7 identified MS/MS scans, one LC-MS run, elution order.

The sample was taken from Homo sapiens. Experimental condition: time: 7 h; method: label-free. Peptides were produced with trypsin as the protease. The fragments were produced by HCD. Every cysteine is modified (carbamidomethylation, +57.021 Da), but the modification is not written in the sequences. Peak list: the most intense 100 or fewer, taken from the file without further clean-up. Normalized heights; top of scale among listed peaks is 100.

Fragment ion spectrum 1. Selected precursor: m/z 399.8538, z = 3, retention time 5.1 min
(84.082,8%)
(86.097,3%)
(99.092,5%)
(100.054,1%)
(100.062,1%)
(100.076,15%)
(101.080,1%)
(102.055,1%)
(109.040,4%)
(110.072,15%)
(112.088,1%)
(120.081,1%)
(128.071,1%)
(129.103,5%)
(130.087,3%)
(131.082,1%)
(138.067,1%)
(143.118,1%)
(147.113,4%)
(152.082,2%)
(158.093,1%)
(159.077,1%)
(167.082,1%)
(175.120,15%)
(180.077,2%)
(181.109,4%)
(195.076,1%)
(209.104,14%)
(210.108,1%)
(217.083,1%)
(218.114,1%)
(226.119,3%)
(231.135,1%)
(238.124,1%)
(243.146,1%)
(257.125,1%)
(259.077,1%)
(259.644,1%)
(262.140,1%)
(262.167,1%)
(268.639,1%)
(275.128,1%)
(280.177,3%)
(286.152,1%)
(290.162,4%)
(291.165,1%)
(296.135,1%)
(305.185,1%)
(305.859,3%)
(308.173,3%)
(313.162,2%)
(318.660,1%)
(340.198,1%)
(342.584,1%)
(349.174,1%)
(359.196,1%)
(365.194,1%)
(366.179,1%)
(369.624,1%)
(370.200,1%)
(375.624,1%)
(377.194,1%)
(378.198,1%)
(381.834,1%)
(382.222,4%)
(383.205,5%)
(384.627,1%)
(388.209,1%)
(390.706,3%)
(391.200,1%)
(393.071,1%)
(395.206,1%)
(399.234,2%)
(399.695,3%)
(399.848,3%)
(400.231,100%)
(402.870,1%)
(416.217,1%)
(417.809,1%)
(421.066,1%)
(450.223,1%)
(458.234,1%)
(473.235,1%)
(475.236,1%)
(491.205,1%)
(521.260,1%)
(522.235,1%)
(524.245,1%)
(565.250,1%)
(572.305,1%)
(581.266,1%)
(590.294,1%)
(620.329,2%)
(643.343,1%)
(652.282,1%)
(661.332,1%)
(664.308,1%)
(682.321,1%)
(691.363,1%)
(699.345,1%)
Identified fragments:
110.072,immonium H
84.082,immonium K-NH3
129.103,y1-H2O
147.113,y1
130.087,y1-NH3
86.097,immonium L/I
450.223,y4
652.282,y6
565.250,y5
238.124,b4++
349.174,y3
388.209,b3
370.200,b3-H2O
262.140,y2
475.236,b4
Assignment: LHHSASDTSDK
Match probability: 99%
Elemental formula: C48H76N16O20; Monoisotopic mass: 1196.5422 Da; Error: -2.2 ppm; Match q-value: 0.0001; Protein: Rho GTPase-activating protein 15 (ARHGAP15, Q53QZ3); Measured neutral mass: 1196.540 Da

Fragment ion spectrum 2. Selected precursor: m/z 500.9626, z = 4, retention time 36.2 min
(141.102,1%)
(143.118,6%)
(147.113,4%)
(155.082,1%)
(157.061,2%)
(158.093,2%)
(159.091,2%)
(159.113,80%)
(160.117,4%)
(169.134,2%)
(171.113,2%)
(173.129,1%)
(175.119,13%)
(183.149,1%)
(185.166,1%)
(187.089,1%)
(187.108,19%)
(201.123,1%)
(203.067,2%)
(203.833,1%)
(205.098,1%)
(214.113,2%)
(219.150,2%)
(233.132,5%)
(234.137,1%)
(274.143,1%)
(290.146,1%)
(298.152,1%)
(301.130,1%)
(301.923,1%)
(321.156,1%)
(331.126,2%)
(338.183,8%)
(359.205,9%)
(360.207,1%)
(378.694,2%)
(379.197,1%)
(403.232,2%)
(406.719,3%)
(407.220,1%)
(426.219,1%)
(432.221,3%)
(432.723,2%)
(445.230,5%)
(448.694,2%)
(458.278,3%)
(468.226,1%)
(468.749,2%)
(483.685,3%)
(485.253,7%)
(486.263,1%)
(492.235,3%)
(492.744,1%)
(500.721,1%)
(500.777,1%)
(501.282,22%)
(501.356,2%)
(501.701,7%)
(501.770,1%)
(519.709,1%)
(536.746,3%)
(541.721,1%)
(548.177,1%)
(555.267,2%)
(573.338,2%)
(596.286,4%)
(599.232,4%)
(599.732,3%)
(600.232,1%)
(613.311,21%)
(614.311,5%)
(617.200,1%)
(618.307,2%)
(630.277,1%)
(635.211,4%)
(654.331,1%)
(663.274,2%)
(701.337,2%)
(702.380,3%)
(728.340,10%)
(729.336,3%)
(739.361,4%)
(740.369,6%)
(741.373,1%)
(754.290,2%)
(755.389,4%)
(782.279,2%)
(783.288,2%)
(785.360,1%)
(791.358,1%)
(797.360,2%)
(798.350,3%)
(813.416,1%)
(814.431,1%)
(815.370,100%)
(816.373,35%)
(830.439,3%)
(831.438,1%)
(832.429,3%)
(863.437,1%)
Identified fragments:
175.119,y1
359.205,y3
599.232,b10++
458.278,y4
599.732,b10++ 13C
159.091,immonium W
158.093,y1-NH3
618.307,y5
301.130,b2
541.721,b9++
360.207,y3 13C
600.232,b10++ 13C2
Assignment: HYNTNHEADDWCVPSR
Match probability: 90%
Elemental formula: C84H117N27O29S; Monoisotopic mass: 1999.8231 Da; Error: -0.9 ppm; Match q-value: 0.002; Protein: [Pyruvate dehydrogenase (acetyl-transferring)] kinase isozyme 1, mitochondrial (PDK1, Q15118); Measured neutral mass: 1999.821 Da
Probable co-eluting peptide: SVSDQFYR [z=2] - b2 187.108, b3 274.143, y2 338.183, y3 485.253, y4 613.311, y5 728.340, y6 815.370

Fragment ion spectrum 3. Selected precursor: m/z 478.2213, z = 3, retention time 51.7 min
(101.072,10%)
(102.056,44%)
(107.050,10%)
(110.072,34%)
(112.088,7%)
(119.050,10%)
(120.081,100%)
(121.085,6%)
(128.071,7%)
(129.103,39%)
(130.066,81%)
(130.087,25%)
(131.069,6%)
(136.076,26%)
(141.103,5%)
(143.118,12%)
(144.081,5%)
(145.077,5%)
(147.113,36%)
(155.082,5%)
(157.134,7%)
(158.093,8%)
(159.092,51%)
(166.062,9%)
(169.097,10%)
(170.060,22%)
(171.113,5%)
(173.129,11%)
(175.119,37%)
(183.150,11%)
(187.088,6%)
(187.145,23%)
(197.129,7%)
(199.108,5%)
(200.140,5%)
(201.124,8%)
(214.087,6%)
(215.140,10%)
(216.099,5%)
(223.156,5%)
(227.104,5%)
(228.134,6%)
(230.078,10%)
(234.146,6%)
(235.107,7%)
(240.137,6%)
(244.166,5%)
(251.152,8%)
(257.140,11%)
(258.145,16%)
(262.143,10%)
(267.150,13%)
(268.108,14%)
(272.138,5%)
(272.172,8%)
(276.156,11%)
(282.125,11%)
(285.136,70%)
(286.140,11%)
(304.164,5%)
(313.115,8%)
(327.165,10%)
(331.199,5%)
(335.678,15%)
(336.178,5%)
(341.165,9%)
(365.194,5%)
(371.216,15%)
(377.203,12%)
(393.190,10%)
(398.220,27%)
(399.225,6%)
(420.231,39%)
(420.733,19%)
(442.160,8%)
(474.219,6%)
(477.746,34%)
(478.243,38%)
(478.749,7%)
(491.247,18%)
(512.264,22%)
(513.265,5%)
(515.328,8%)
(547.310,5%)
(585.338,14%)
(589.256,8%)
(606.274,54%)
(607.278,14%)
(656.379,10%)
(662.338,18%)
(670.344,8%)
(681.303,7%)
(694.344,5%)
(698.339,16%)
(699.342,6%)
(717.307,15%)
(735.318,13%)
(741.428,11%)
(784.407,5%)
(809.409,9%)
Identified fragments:
120.081,immonium F
285.136,b2
606.274,y5
159.092,immonium W
102.056,immonium E
129.103,y1-H2O
147.113,y1
110.072,immonium H
398.220,b3
130.087,y1-NH3
512.264,b4
491.247,y4
698.339,b5
258.145,y2-H2O
717.307,y6-H2O
607.278,y5 13C
735.318,y6
377.203,y3
286.140,b2 13C
257.140,a2
276.156,y2
230.078,internal DN
341.165,b5-NH3++
670.344,a5
251.152,internal HI
228.134,internal IN
399.225,b3 13C
699.342,b5 13C
474.219,y4-NH3
121.085,immonium F 13C
223.156,internal HI-CO
513.265,b4 13C
365.194,internal HIN
200.140,internal IN-CO
216.099,internal NT
Assignment: FHINWEDNTEK
Match probability: 99%
Elemental formula: C64H89N17O21; Monoisotopic mass: 1431.6419 Da; Error: +0.1 ppm; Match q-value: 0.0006; Protein: Histone chaperone ASF1A (ASF1A, Q9Y294); Measured neutral mass: 1431.642 Da

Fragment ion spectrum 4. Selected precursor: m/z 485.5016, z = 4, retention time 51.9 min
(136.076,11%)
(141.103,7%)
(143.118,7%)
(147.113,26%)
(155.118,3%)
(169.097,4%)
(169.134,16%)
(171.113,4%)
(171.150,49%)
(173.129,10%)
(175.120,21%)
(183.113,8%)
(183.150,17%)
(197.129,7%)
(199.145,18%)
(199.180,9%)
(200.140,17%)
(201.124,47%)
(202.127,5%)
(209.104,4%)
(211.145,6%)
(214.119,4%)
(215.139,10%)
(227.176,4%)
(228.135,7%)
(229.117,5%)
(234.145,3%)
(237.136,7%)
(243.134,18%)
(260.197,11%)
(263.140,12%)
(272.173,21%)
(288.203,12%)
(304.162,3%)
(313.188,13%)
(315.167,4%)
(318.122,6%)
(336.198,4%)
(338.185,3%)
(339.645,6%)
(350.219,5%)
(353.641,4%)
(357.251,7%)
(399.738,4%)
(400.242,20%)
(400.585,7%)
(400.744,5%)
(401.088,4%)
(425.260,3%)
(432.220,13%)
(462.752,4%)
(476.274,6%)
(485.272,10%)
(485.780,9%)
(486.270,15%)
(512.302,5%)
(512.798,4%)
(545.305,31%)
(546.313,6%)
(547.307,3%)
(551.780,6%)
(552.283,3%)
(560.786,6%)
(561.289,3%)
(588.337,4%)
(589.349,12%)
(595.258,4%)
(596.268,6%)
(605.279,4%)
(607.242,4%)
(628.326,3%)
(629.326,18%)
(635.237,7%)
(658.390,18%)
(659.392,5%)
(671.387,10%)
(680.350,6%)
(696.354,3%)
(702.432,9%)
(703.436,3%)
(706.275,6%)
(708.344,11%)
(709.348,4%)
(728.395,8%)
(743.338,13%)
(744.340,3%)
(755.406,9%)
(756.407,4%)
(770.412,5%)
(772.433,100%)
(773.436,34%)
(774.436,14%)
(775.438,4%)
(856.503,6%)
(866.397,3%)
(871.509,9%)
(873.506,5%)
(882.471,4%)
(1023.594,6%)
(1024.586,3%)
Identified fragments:
147.113,y1
589.349,y5
260.197,y2
702.432,y6
635.237,b5
476.274,y4
706.275,b6
318.122,b5++
1023.594,y9
512.302,y9++
353.641,b6++
607.242,a5
703.436,y6 13C
Assignment: ACEHHAPLPSHLISEIK
Match probability: 90%
Elemental formula: C85H135N25O25S; Monoisotopic mass: 1937.9782 Da; Error: -0.4 ppm; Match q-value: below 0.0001; Protein: Codanin-1 (CDAN1, Q8IWY9); Measured neutral mass: 1937.977 Da
Probable co-eluting peptide: VVNLLQER [z=2] - y1 175.120, b2 199.145, y2 304.162, b3 313.188, y3 432.220, y4 545.305, y5 658.390, y6 772.433

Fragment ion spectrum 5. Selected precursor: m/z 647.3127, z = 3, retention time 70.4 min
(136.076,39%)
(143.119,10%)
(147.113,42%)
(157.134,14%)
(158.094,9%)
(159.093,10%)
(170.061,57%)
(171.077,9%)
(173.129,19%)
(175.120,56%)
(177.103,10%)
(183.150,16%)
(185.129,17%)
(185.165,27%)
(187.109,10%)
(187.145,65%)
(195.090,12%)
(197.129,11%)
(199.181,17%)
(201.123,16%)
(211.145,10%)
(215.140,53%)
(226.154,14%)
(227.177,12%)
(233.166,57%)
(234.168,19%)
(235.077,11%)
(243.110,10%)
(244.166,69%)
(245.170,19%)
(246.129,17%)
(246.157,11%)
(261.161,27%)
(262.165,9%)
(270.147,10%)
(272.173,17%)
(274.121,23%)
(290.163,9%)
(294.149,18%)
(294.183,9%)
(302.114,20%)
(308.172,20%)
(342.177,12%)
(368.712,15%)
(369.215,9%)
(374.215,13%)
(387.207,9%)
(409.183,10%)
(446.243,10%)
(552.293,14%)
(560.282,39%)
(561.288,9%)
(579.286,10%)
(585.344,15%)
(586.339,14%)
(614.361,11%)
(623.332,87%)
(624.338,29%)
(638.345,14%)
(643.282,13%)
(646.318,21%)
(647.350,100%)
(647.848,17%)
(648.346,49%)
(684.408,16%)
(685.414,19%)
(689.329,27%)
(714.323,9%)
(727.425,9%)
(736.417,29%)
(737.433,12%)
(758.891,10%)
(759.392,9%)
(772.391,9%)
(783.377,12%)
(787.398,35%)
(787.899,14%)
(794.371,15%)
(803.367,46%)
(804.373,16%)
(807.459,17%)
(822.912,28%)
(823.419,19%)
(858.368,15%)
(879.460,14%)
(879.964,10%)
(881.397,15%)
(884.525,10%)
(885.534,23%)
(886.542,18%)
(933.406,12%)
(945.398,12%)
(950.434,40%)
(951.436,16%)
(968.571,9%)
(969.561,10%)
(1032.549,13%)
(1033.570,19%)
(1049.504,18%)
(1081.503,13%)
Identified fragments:
623.332,b6
147.113,y1
736.417,b7
624.338,b6 13C
308.172,b3
294.149,y2
807.459,b8
794.371,y8-CH4SO
858.368,y8
368.712,b7++
552.293,b5
643.282,y5
195.090,b2
945.398,y9
409.183,y3
290.163,b3-H2O
369.215,b7++ 13C
714.323,y6
387.207,b4-H2O
Assignment: HGIPFALATSSGSASFDM[Oxidation]K
Match probability: 99%
Elemental formula: C85H130N22O28S; Monoisotopic mass: 1938.9146 Da; Error: +0.9 ppm; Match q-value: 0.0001; Protein: Pseudouridine-5'-phosphatase (PUDP, Q08623); Measured neutral mass: 1938.916 Da

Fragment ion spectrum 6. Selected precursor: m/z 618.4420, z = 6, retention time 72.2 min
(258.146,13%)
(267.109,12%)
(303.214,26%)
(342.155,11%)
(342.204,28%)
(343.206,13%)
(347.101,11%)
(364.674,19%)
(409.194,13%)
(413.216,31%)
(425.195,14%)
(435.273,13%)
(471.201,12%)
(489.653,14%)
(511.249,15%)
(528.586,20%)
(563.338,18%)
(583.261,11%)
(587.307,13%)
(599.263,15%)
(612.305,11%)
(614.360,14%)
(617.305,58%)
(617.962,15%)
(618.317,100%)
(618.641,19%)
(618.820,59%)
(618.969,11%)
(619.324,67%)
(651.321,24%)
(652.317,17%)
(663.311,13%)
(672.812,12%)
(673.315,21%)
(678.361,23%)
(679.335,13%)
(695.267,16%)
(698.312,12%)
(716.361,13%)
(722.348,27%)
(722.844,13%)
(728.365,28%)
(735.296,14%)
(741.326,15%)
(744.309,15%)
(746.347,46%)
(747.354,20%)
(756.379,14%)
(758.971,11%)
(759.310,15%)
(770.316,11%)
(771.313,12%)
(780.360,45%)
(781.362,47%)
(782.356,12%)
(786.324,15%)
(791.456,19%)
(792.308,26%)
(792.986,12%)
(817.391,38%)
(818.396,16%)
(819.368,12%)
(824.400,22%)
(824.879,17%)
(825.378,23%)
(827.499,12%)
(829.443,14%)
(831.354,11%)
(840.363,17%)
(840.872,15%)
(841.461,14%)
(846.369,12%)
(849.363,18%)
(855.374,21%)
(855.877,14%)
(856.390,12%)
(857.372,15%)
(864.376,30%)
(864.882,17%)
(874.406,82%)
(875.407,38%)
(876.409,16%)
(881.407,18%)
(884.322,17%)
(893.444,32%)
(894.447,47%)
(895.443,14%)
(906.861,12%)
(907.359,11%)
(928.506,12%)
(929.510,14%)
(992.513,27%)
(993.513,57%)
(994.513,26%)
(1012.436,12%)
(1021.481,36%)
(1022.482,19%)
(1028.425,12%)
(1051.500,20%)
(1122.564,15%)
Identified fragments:
874.406,y8
781.362,b13++
746.347,y6
817.391,y7
875.407,y8 13C
1021.481,y9
413.216,y3
747.354,y6 13C
1022.482,y9 13C
364.674,y6-H2O++
818.396,y7 13C
876.409,y8 13C2
511.249,y9++
857.372,y8-NH3
756.379,b7-H2O
425.195,internal TWH
409.194,y7++
258.146,y2-H2O
856.390,y8-H2O
846.369,b14-NH3++
471.201,internal EGFH
342.155,internal GFH
347.101,internal CGE
Assignment: VLTAM[Oxidation]NQTWHPEHFFCSHCGEVFGAEGFHEK
Match probability: 90%
Elemental formula: C165H229N45O48S3; Monoisotopic mass: 3704.6024 Da; Error: +1.6 ppm; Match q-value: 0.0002; Protein: Leupaxin (LPXN, O60711); Measured neutral mass: 3704.608 Da
Probable co-eluting peptide: IEVIEIM[Oxidation]TDR [z=2] - b3 342.204, y6 780.360, y7 893.444, y8 992.513

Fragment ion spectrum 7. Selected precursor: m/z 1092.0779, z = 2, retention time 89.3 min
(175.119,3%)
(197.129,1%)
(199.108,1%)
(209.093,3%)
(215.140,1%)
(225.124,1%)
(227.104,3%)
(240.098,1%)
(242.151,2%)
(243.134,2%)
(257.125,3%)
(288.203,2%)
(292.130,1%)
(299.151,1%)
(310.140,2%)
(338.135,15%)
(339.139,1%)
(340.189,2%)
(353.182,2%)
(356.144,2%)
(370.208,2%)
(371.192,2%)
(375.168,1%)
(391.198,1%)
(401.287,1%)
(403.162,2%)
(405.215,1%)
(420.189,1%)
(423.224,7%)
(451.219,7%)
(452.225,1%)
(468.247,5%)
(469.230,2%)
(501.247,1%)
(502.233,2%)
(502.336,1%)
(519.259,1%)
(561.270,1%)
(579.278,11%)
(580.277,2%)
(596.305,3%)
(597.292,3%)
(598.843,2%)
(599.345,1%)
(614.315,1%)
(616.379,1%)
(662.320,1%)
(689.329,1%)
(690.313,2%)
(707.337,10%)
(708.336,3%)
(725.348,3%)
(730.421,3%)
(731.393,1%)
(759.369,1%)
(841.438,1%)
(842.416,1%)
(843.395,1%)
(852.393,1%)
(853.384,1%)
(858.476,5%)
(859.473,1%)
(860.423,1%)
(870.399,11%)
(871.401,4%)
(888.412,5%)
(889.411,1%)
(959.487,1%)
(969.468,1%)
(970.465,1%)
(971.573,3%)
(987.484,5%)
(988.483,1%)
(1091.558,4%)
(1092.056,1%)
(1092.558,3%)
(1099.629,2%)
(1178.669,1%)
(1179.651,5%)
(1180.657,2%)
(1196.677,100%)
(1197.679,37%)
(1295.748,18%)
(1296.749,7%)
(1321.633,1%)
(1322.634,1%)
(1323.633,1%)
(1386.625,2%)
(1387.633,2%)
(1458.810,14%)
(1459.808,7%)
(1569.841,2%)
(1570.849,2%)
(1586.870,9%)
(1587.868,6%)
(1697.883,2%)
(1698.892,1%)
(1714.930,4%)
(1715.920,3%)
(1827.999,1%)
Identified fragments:
1196.677,y10
1197.679,y10 13C
1295.748,y11
338.135,b3-H2O
1458.810,y12
870.399,b7-H2O
579.278,b5-H2O
707.337,b6-H2O
1586.870,y13
1296.749,y11 13C
451.219,b4-H2O
1459.808,y12 13C
1587.868,y13 13C
858.476,y7
468.247,internal PELQ
888.412,b7
1179.651,y10-NH3
987.484,b8
1714.930,y14
871.401,b7-H2O 13C
175.119,y1
730.421,y6
971.573,y8
257.125,internal QQ
708.336,b6-H2O 13C
725.348,b6
596.305,internal PELQQ
227.104,b2
1715.920,y14 13C
597.292,b5
209.093,b2-H2O
1569.841,y13-NH3
353.182,internal ELQ-H2O
288.203,y2
242.151,internal LQ
598.843,y10++
1099.629,y9
580.277,b5-H2O 13C
243.134,internal EL
340.189,internal PEL
469.230,b4
371.192,internal ELQ
356.144,b3
370.208,internal LQQ
1570.849,y13-NH3 13C
1180.657,y10-NH3 13C
519.259,internal QQYV
988.483,b8 13C
420.189,internal QQY
197.129,internal VP
859.473,y7 13C
759.369,internal PELQQY
970.465,b8-H2O 13C
225.124,internal EL-H2O
969.468,b8-H2O
391.198,internal QYV
889.411,b7 13C
292.130,internal QY
339.139,b3-H2O 13C
860.423,a7
502.336,y4
959.487,a8
401.287,y3
599.345,y10++ 13C
616.379,y5
215.140,internal TI
1178.669,y10-H2O
199.108,a2
452.225,b4-H2O 13C
1827.999,y15
Assignment: EPELQQYVPQLQNNTILR
Match probability: 99%
Elemental formula: C96H155N27O31; Monoisotopic mass: 2182.1382 Da; Error: +1.4 ppm; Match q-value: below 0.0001; Protein: Eukaryotic translation initiation factor 3 subunit A (EIF3A, Q14152); Measured neutral mass: 2182.141 Da